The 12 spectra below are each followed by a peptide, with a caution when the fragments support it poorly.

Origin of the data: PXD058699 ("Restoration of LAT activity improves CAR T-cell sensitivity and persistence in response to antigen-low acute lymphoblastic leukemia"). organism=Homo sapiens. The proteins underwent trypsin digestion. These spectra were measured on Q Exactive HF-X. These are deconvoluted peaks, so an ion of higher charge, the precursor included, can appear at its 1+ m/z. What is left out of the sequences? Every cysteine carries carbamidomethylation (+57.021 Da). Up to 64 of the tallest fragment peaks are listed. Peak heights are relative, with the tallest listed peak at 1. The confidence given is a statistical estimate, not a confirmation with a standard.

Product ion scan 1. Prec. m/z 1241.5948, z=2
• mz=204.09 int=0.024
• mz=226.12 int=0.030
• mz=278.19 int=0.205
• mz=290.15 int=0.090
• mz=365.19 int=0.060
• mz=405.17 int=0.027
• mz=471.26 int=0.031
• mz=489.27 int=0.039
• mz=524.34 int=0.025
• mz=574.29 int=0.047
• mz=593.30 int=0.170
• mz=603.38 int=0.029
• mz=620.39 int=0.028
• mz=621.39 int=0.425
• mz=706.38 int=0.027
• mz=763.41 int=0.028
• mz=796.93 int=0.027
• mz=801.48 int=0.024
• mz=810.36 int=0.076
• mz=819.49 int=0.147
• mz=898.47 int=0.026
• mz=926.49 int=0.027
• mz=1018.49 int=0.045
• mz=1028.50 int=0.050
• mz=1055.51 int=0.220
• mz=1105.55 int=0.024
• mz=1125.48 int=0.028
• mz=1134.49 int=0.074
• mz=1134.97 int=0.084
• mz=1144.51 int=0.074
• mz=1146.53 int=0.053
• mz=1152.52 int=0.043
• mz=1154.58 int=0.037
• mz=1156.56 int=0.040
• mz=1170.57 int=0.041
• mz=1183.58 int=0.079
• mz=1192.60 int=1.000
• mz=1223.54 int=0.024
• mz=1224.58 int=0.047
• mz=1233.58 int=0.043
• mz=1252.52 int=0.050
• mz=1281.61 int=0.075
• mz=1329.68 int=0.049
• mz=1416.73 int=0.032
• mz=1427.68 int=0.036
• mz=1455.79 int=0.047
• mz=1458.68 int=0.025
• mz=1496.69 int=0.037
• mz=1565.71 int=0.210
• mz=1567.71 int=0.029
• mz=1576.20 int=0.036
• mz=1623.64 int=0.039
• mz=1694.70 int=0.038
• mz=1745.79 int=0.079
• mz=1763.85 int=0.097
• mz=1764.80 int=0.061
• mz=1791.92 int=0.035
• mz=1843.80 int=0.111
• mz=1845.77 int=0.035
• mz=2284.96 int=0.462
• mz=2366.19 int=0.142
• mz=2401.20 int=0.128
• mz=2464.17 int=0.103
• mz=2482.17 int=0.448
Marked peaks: 524.34 is y4, 621.39 is y5, 819.49 is y7, 1427.68 is y13, 365.19 is b3, 593.30 is b5, 706.38 is b6, 763.41 is b7, 1055.51 is b9, 1281.61 is b11, 1496.69 is b14, 801.48 is y7-H2O, 1183.58 is y11-H2O, 1329.68 is y13-H3PO4, 1791.92 is y17-H3PO4, 1565.71 is b15-H3PO4, 1843.80 is b17-H2O, 1192.60 is precursor-H3PO4²⁺, 2482.17 is precursor, 471.26 is internal PPYL
Assignment: R[Label:13C(6)]SDLDLGYEPEGSAS[Phospho]PTPPYLK[Label:2H(4)] (very likely, 90%)
Theoretical neutral mass: 2481.1710 Da
Matched intensity: 54%
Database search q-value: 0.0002
Taxon: Homo sapiens
Measured neutral mass: 2481.175 Da

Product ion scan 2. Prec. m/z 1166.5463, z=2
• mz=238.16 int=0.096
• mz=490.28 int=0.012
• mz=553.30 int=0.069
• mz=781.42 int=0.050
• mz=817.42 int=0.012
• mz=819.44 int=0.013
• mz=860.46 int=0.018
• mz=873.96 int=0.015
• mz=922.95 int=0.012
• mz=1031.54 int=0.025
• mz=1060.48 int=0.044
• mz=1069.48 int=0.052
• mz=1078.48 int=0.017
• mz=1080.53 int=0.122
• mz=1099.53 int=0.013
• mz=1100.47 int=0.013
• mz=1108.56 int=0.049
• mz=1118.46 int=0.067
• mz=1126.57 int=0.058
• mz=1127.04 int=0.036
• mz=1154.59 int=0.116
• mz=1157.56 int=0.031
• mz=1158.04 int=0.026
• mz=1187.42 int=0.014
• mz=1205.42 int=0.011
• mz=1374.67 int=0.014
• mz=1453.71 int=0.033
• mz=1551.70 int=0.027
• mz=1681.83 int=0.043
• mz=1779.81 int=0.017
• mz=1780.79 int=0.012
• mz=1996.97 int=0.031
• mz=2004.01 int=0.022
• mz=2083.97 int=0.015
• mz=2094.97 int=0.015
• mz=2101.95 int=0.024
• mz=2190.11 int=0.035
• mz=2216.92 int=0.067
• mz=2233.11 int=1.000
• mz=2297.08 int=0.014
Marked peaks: 238.16 is y2, 553.30 is y5, 781.42 is y7, 1080.53 is y10, 922.95 is y16²⁺, 860.46 is b7, 1551.70 is b13, 1779.81 is b15, 1374.67 is y13-H3PO4, 817.42 is y15-H3PO4²⁺, 873.96 is y16-H3PO4²⁺, 2004.01 is y18-H3PO4, 2083.97 is y18-H2O, 1154.59 is b10-H3PO4, 1453.71 is b13-H3PO4, 1681.83 is b15-H3PO4, 1996.97 is b18-H3PO4, 1157.56 is precursor-H2O²⁺, 1158.04 is precursor-NH3²⁺
Assignment: TEQELPR[Label:13C(6)]PQS[Phospho]PSDLDSLDGR[Label:13C(6)] (very likely, 90%)
Theoretical neutral mass: 2331.0783 Da
Matched intensity: 33%
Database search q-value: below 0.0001
Taxon: Homo sapiens
Measured neutral mass: 2331.078 Da

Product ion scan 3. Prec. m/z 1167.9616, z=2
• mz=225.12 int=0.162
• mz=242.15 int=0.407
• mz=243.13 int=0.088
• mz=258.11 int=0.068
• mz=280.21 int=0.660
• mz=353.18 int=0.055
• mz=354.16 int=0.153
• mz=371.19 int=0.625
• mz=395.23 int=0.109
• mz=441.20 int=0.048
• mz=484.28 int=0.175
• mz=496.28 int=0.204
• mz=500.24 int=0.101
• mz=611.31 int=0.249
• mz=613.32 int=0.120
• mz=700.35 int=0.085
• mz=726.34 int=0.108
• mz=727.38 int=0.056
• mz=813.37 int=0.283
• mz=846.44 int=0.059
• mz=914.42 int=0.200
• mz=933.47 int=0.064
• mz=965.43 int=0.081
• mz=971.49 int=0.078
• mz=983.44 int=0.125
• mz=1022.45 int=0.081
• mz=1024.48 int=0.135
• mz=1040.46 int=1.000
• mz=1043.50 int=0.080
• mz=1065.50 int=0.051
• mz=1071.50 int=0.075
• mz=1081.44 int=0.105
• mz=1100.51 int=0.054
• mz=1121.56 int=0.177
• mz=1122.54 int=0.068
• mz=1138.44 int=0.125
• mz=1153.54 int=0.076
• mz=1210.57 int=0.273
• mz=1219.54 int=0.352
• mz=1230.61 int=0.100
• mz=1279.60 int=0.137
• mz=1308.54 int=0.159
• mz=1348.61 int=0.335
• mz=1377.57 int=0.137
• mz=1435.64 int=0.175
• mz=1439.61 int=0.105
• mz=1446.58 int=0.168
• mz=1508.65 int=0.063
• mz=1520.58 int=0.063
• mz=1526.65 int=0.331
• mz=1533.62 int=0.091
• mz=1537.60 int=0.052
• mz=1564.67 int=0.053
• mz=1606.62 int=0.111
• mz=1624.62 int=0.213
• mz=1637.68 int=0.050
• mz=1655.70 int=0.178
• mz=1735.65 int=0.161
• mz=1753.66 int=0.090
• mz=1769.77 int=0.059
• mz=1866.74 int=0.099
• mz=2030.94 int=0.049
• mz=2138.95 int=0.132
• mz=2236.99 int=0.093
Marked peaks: 280.21 is y2, 395.23 is y3, 496.28 is y4, 611.31 is y5, 726.34 is y6, 813.37 is y7, 914.42 is y8, 1138.44 is y10, 1308.54 is y12, 242.15 is b2, 371.19 is b3, 484.28 is b4, 613.32 is b5, 700.35 is b6, 983.44 is y9-H3PO4, 1040.46 is y10-H3PO4, 1153.54 is y11-H3PO4, 1210.57 is y12-H3PO4, 1377.57 is y13-H3PO4, 1537.60 is y14-H3PO4, 1624.62 is y15-H3PO4, 1753.66 is y16-H3PO4, 1866.74 is y17-H3PO4, 225.12 is b2-NH3, 353.18 is b3-H2O, 354.16 is b3-NH3, 243.13 is internal EL, 258.11 is internal QE, 500.24 is internal QELE
Assignment: LQELESCS[Phospho]GLGS[Phospho]TSDDTDVR[Label:13C(6)] (very likely, 95%)
Theoretical neutral mass: 2333.9067 Da
Matched intensity: 61%
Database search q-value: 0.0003
Taxon: Homo sapiens
Measured neutral mass: 2333.909 Da

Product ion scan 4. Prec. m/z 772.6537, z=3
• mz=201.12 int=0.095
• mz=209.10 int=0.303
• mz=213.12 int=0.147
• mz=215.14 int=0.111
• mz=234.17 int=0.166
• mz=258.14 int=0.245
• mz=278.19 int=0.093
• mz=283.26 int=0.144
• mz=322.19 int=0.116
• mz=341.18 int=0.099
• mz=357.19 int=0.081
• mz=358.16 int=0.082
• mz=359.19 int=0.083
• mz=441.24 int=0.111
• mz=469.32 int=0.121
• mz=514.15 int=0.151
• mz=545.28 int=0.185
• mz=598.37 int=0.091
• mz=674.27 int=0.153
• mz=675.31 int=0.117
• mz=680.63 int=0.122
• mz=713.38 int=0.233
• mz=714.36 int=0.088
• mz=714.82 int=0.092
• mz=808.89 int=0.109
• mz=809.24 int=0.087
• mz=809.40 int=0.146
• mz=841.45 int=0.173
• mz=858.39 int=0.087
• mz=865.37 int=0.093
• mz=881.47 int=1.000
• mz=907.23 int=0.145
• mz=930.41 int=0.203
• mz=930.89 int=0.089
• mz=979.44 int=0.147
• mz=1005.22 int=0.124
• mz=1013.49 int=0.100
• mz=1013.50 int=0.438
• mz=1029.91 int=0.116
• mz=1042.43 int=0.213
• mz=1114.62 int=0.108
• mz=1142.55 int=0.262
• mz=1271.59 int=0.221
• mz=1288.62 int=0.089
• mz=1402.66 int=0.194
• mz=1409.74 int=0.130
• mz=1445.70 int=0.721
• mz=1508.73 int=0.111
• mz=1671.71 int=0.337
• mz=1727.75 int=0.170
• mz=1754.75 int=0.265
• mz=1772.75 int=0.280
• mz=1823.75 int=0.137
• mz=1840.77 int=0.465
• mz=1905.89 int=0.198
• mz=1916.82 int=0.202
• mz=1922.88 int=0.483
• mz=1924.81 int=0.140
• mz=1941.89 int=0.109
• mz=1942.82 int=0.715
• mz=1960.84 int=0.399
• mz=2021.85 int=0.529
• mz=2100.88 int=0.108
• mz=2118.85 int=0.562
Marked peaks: 283.26 is y2, 469.32 is y4, 598.37 is y5, 841.45 is y7, 1013.50 is y9, 1142.55 is y10, 1271.59 is y11, 1029.91 is y18²⁺, 258.14 is b3, 359.19 is b4, 1671.71 is y15-H3PO4, 1772.75 is y16-H3PO4, 930.41 is y17-H3PO4²⁺, 1960.84 is y18-H3PO4, 341.18 is b4-H2O
Assignment: TGVTSTS[Phospho]DSEEEGDDQEGEK[Label:2H(4)]K[Label:2H(4)] (toss-up, 45%); TGVTSTSDS[Phospho]EEEGDDQEGEK[Label:2H(4)]K[Label:2H(4)] (long shot, 30%); TGVTST[Phospho]SDSEEEGDDQEGEK[Label:2H(4)]K[Label:2H(4)] (long shot, 15%); TGVTS[Phospho]TSDSEEEGDDQEGEK[Label:2H(4)]K[Label:2H(4)] (long shot, 10%)
Taxon: Homo sapiens
Measured neutral mass: 2314.939 Da

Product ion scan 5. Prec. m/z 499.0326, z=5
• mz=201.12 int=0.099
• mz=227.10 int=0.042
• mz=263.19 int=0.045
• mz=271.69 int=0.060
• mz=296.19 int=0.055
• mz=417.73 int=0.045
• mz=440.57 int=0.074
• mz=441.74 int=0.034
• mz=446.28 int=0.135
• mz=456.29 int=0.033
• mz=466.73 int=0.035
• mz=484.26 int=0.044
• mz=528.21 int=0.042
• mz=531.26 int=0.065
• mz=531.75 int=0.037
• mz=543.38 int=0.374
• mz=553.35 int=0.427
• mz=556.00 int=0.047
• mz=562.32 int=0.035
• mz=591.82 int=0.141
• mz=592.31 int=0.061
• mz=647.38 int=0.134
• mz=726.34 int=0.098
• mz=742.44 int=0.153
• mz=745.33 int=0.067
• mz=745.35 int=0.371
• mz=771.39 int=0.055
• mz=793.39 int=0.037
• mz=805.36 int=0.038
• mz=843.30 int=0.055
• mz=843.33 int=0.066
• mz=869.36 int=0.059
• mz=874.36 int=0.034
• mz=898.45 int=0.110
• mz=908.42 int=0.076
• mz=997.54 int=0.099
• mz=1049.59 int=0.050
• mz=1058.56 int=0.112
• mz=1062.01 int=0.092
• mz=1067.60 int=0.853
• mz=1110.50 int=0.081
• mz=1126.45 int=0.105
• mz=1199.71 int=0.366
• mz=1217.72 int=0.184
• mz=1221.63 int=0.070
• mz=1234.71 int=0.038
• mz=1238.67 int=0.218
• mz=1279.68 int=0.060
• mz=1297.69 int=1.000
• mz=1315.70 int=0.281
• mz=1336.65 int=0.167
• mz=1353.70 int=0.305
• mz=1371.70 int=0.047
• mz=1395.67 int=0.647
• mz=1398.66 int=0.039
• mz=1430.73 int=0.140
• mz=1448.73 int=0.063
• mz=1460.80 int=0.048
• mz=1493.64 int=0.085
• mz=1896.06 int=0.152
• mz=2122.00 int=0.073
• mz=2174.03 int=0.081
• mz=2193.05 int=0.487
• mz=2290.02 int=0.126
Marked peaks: 742.44 is y6, 1067.60 is y9, 591.82 is y10²⁺, 440.57 is y11³⁺, 1448.73 is y12, 1110.50 is y18²⁺, 201.12 is b2, 1049.59 is y9-H2O, 1430.73 is y12-H2O, 2122.00 is y18-H3PO4, 2193.05 is y19-H3PO4
Assignment: SLAPDR[Label:13C(6)]S[Phospho]DDEHDPLDNTSR[Label:13C(6)]PR[Label:13C(6)] (very likely, 90%)
Theoretical neutral mass: 2490.1271 Da
Matched intensity: 24%
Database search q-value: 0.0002
Taxon: Homo sapiens
Measured neutral mass: 2490.127 Da

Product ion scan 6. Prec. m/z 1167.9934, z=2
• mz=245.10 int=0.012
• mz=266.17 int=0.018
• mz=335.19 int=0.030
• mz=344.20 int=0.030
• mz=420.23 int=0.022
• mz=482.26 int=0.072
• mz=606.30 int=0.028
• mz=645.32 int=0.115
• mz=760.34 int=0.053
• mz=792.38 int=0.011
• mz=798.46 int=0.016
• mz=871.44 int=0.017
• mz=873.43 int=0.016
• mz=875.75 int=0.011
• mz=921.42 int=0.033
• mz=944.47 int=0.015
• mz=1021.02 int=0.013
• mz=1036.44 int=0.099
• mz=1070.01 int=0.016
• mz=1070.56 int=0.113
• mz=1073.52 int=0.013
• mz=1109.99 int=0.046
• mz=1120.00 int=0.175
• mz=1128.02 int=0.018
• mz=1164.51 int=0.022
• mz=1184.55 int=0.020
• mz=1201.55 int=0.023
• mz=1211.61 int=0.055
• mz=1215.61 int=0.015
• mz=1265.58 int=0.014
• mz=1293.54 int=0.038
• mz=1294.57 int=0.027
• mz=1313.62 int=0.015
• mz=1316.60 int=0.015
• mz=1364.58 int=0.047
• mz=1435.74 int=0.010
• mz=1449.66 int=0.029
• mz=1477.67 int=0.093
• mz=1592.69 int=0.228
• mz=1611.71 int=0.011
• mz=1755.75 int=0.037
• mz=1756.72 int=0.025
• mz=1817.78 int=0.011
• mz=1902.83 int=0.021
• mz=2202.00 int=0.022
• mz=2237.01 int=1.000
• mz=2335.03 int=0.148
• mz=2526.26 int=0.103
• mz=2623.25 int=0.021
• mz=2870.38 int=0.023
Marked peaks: 266.17 is y2, 420.23 is b4, 606.30 is b6, 792.38 is b7, 921.42 is b8, 1036.44 is b9, 1164.51 is b10, 1293.54 is b11, 1364.58 is b12, 1477.67 is b13, 1592.69 is b14, 1755.75 is b15, 1902.83 is b16, 335.19 is y3-H3PO4, 482.26 is y4-H3PO4, 645.32 is y5-H3PO4, 760.34 is y6-H3PO4, 873.43 is y7-H3PO4, 944.47 is y8-H3PO4, 1073.52 is y9-H3PO4, 1201.55 is y10-H3PO4, 1316.60 is y11-H3PO4, 1817.78 is y15-H3PO4
Assignment: GR[Label:13C(6)]AEGEWEDQEALDYFS[Phospho]DK[Label:2H(4)] (near certain, 99%)
Theoretical neutral mass: 2333.9723 Da
Matched intensity: 35%
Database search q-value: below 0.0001
Taxon: Homo sapiens
Measured neutral mass: 2333.972 Da

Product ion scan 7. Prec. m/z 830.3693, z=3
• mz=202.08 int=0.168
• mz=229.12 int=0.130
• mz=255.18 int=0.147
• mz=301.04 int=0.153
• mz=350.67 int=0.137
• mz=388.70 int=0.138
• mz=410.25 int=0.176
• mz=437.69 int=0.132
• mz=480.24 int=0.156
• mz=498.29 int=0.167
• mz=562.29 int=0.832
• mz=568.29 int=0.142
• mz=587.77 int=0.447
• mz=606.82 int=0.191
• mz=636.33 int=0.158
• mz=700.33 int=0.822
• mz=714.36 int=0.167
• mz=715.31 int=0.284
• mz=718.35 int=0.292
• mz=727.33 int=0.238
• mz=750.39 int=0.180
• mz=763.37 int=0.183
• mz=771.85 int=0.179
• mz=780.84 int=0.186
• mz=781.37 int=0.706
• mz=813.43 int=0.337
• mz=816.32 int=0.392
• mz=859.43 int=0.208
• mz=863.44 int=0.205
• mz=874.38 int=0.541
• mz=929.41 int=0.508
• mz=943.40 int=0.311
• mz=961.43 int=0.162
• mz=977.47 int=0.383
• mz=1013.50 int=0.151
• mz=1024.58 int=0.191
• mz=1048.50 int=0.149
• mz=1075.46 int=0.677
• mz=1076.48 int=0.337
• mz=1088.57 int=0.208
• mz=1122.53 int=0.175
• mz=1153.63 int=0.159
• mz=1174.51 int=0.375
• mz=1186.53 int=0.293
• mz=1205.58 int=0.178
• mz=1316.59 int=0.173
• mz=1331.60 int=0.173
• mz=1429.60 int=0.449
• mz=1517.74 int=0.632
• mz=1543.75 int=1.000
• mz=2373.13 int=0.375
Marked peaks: 562.29 is y4, 816.32 is y6, 929.41 is y7, 1186.53 is y10, 874.38 is b8, 437.69 is b8²⁺, 1075.46 is b10, 1174.51 is b11, 587.77 is b11²⁺, 498.29 is y4-CH4SO, 718.35 is y6-H3PO4, 1088.57 is y10-H3PO4, 1517.74 is y14-H3PO4, 727.33 is b7-H2O, 388.70 is b8-H3PO4²⁺, 863.44 is b9-H3PO4, 943.40 is b9-H2O, 977.47 is b10-H3PO4, 1205.58 is b12-H3PO4, 1429.60 is b14-H2O, 715.31 is b14-H2O²⁺, 771.85 is b15-H2O²⁺, 202.08 is internal SN, 229.12 is internal VE
Assignment: R[Label:13C(6)]SS[Phospho]AGSLESNVEGSIISS[Phospho]PHM[Oxidation]R[Label:13C(6)] (long shot, 30%); R[Label:13C(6)]S[Phospho]SAGSLESNVEGSIISS[Phospho]PHM[Oxidation]R[Label:13C(6)] (long shot, 30%); R[Label:13C(6)]SSAGS[Phospho]LESNVEGSIISS[Phospho]PHM[Oxidation]R[Label:13C(6)] (long shot, 20%)
Taxon: Homo sapiens
Measured neutral mass: 2488.086 Da

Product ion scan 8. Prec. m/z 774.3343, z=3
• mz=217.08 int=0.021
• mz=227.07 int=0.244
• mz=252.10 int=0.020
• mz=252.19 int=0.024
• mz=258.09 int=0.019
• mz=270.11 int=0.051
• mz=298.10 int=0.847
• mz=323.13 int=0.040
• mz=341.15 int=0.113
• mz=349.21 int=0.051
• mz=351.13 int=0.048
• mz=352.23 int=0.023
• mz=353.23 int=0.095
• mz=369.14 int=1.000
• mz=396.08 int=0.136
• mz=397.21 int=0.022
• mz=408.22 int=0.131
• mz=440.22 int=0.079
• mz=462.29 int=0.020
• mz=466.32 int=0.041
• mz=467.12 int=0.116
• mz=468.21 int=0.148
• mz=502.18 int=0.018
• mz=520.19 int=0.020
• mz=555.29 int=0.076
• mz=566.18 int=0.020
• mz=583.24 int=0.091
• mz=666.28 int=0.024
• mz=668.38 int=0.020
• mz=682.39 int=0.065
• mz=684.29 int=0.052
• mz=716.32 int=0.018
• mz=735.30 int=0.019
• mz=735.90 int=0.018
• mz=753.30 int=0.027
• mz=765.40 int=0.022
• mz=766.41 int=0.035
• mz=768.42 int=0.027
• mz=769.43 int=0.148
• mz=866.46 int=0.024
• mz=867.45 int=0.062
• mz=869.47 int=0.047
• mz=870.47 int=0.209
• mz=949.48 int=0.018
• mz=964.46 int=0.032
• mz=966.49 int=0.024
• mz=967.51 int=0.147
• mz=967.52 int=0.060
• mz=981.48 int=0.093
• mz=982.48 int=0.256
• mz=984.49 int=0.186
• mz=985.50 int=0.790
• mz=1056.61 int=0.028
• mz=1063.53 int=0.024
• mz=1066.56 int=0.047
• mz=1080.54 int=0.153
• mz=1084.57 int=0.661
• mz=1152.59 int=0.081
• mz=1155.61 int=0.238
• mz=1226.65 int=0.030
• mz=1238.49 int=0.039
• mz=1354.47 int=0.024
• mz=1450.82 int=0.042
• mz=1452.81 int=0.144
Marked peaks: 408.22 is y3, 555.29 is y4, 668.38 is y5, 769.43 is y6, 870.47 is y7, 967.52 is y8, 684.29 is b7, 1354.47 is b13, 716.32 is y12-H2O²⁺, 341.15 is b4-H2O, 666.28 is b7-H2O
Assignment: SSPSHSTTSGET[Phospho]DPTTIFPCK[Label:2H(4)] (long shot, 35%); S[Phospho]SPSHSTTSGETDPTTIFPCK[Label:2H(4)] (long shot, 15%); SS[Phospho]PSHSTTSGETDPTTIFPCK[Label:2H(4)] (long shot, 10%); SSPSHSTTS[Phospho]GETDPTTIFPCK[Label:2H(4)] (long shot, 10%)
Measured neutral mass: 2319.981 Da

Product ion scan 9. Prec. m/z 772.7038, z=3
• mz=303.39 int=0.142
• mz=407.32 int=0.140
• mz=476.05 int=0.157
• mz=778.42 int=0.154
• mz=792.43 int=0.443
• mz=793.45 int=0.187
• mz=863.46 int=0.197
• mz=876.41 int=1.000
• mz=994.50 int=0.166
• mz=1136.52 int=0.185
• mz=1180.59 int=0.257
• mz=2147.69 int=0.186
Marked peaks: 792.43 is y7, 863.46 is y8, 994.50 is y9, 1180.59 is y10, 876.41 is b7, 1136.52 is b9
Assignment: R[Label:13C(6)]YT[Phospho]VVGNPYWMAPEMLNGK[Label:2H(4)] (likely, 70%); R[Label:13C(6)]Y[Phospho]TVVGNPYWMAPEMLNGK[Label:2H(4)] (long shot, 20%)
Taxon: Homo sapiens
Measured neutral mass: 2315.090 Da

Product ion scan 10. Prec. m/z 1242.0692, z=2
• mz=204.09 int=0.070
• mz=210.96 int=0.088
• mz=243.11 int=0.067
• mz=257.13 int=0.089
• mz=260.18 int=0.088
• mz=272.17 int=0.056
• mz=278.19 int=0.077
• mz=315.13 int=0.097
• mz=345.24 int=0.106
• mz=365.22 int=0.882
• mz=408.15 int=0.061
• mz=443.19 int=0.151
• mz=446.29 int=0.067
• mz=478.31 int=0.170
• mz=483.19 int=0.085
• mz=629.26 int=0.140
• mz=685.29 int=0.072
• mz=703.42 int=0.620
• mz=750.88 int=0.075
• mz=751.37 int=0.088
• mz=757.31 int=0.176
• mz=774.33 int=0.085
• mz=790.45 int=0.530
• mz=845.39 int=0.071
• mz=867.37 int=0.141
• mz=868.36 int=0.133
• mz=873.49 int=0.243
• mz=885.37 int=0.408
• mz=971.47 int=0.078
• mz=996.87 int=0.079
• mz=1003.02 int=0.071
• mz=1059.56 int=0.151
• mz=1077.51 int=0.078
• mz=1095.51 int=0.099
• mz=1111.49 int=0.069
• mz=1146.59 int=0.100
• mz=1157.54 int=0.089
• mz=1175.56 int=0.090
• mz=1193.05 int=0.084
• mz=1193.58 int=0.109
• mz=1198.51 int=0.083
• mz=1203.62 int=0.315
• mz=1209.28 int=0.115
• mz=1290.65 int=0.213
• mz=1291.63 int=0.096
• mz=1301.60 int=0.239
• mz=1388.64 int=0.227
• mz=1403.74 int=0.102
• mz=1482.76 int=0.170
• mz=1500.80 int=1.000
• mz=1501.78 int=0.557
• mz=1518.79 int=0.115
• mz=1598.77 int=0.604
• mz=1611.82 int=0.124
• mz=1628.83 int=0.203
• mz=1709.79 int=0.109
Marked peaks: 365.22 is y3, 478.31 is y4, 703.42 is y6, 790.45 is y7, 971.47 is y8, 1157.54 is y9, 1301.60 is y11, 1388.64 is y12, 751.37 is y13²⁺, 1598.77 is y14, 315.13 is b4, 443.19 is b5, 629.26 is b7, 757.31 is b8, 885.37 is b9, 1095.51 is b11, 873.49 is y8-H3PO4, 1059.56 is y9-H3PO4, 1146.59 is y10-H3PO4, 1203.62 is y11-H3PO4, 1290.65 is y12-H3PO4, 1403.74 is y13-H3PO4, 1500.80 is y14-H3PO4, 1709.79 is y15-NH3, 483.19 is b6-NH3, 867.37 is b9-H2O, 868.36 is b9-NH3, 1077.51 is b11-H2O, 243.11 is internal GGQ, 257.13 is internal QQ
Assignment: AEGGQGEQQPLSGSWT[Phospho]SPQLPSR[Label:13C(6)] (likely, 75%); AEGGQGEQQPLSGSWTS[Phospho]PQLPSR[Label:13C(6)] (long shot, 25%)
Taxon: Homo sapiens
Measured neutral mass: 2482.124 Da

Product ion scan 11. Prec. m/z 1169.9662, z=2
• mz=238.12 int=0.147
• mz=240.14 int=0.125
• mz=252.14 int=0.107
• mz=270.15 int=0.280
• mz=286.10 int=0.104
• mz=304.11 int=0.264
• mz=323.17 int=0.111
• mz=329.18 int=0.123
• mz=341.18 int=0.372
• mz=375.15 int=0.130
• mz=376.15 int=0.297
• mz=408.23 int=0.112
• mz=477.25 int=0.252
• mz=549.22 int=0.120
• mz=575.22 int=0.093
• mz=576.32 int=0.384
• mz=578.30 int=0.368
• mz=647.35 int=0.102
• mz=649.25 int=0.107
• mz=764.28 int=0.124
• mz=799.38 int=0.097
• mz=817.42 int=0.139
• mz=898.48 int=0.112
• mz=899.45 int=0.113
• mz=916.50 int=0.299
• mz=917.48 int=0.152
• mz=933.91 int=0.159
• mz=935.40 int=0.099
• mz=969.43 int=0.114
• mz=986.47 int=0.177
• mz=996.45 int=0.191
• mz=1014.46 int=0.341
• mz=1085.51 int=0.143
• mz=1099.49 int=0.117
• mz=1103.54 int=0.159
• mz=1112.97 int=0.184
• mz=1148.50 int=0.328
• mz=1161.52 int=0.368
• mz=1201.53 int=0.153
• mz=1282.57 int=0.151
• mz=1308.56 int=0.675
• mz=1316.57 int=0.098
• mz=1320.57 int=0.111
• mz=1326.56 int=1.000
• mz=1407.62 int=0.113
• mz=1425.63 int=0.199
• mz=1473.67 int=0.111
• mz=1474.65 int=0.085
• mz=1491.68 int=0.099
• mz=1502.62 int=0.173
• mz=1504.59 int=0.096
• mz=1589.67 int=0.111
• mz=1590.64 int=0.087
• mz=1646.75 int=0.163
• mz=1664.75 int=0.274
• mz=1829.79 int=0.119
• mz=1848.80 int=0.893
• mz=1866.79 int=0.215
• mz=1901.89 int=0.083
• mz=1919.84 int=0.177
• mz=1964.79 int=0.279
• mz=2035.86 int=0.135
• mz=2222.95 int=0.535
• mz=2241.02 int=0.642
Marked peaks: 549.22 is y5, 799.38 is y7, 1201.53 is y10, 1316.57 is y11, 1502.62 is y13, 1589.67 is y14, 1964.79 is y17, 2035.86 is y18, 304.11 is b3, 375.15 is b4, 917.48 is y9-H3PO4, 1103.54 is y10-H3PO4, 1491.68 is y14-H3PO4, 1866.79 is y17-H3PO4, 933.91 is y17-H3PO4²⁺, 969.43 is y18-H3PO4²⁺, 286.10 is b3-H2O
Assignment: TSDAPYDSADDWSEHIS[Phospho]SSGK[Label:2H(4)] (likely, 65%); TSDAPYDSADDWSEHISS[Phospho]SGK[Label:2H(4)] (long shot, 25%)
Taxon: Homo sapiens
Measured neutral mass: 2337.918 Da

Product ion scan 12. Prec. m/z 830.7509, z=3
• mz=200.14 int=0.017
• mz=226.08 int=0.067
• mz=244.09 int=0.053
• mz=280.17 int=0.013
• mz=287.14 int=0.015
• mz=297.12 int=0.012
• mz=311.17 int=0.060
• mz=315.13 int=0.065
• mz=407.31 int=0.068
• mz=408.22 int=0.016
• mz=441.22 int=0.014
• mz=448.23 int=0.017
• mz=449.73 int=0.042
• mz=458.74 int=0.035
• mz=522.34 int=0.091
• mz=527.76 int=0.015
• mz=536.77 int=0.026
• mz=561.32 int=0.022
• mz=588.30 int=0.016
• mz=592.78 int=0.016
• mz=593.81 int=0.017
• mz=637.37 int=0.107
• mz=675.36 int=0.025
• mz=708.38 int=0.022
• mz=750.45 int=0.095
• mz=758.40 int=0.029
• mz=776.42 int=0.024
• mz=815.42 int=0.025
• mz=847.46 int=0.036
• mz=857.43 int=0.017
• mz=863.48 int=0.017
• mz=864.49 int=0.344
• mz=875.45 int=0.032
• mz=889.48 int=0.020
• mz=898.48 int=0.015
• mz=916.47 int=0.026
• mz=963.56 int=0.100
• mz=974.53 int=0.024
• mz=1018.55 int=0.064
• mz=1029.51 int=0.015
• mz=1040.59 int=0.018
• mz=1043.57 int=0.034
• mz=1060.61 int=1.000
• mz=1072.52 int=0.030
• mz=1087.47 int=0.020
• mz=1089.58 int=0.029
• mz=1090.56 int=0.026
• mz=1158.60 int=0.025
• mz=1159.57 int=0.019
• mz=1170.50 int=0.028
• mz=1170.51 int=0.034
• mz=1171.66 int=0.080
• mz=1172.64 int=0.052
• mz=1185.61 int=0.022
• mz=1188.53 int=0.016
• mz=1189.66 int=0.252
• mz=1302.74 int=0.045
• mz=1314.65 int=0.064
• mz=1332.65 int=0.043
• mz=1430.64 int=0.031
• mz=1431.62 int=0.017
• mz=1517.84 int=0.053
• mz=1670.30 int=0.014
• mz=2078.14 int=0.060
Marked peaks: 407.31 is y3, 522.34 is y4, 637.37 is y5, 750.45 is y6, 864.49 is y7, 963.56 is y8, 1060.61 is y9, 1189.66 is y10, 1302.74 is y11, 1517.84 is y13, 2078.14 is y18, 1158.60 is y20²⁺, 1087.47 is b10, 1430.64 is b13, 847.46 is y7-NH3, 1043.57 is y9-NH3, 1171.66 is y10-H2O, 1172.64 is y10-NH3, 244.09 is b3-H3PO4, 315.13 is b4-H3PO4, 875.45 is b9-H3PO4, 1170.50 is b11-H2O, 1332.65 is b13-H3PO4, 311.17 is internal PNV, 448.23 is internal PNVH, 561.32 is internal PNVHI, 675.36 is internal PNVHIN
Assignment: SSS[Phospho]APNVHINTIEPVNIDDLIR[Label:13C(6)] (likely, 80%); S[Phospho]SSAPNVHINTIEPVNIDDLIR[Label:13C(6)] (long shot, 10%); SS[Phospho]SAPNVHINTIEPVNIDDLIR[Label:13C(6)] (long shot, 10%)
Taxon: Homo sapiens
Measured neutral mass: 2489.231 Da